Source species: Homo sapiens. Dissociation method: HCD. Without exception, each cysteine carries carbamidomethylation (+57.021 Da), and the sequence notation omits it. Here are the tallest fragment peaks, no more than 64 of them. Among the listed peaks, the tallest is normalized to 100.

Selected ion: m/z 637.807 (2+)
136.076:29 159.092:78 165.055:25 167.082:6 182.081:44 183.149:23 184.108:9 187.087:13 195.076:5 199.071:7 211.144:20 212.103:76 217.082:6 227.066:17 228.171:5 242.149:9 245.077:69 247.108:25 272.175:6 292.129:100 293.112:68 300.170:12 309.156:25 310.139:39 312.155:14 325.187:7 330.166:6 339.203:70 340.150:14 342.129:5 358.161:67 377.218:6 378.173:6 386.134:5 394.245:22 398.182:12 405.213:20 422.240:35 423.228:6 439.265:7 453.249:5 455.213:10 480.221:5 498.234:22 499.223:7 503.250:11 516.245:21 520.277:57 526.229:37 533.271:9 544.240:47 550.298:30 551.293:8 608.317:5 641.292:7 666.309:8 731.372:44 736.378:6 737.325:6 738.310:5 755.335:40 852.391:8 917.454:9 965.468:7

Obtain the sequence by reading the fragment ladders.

The neutral mass is 1273.599 Da for the 2+ precursor at m/z 637.807.

y-ion series, C-terminus onward, starting at 19.018 (water plus a proton):
y1 182.081: +163.063 = Y
y2 310.139: +128.058 = Q
y3 423.228: +113.089 = L/I
y4 520.277: +97.049 = P
y6 731.372: +211.095 = possibly N + P
y7 917.454: +186.082 = W
Whole peptide (MH+) minus the last y ion: 357.15 = a stretch of undetermined residues

b ions read from the N-terminal end; the starting point is a proton (1.007):
b2 245.077: +244.070 = possibly D + E, or M(+15.99) + P
b3 358.161: +113.084 = L/I
b4 544.240: +186.079 = W
b5 641.292: +97.052 = P
b6 755.335: +114.043 = N
b7 852.391: +97.056 = P
b8 965.468: +113.077 = L/I
Delta mass, final b ion to full peptide (MH+ minus water): 291.13 = possibly Q + Y

So far the sequence reads <gap 244.070>LWPNPLQY, with masses in place of the unread parts. L = Leu or Ile.

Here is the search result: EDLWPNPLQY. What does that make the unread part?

244.070 Da is ED, whose residues add up to 244.070.
Its calculated mass is 1273.598 Da, and the precursor gives 1273.599.

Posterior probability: 99%
Peaks accounted for: {"182.081": "y1", "310.139": "y2", "423.228": "y3", "520.277": "y4", "731.372": "y6", "917.454": "y7", "245.077": "b2", "358.161": "b3", "544.240": "b4", "641.292": "b5", "755.335": "b6", "852.391": "b7", "965.468": "b8", "292.129": "y2-H2O", "293.112": "y2-NH3", "405.213": "y3-H2O", "503.250": "y4-NH3", "227.066": "b2-H2O", "340.150": "b3-H2O", "526.229": "b4-H2O", "737.325": "b6-H2O", "738.310": "b6-NH3", "217.082": "a2", "330.166": "a3", "516.245": "a4", "183.149": "int. PL-CO", "184.108": "int. PN-CO", "211.144": "int. PL", "212.103": "int. PN", "242.149": "int. LQ", "272.175": "int. LW-CO", "300.170": "int. LW", "309.156": "int. PNP", "325.187": "int. NPL", "339.203": "int. PLQ", "398.182": "int. WPN", "422.240": "int. PNPL", "453.249": "int. NPLQ", "550.298": "int. PNPLQ", "136.076": "immonium Y", "159.092": "immonium W"}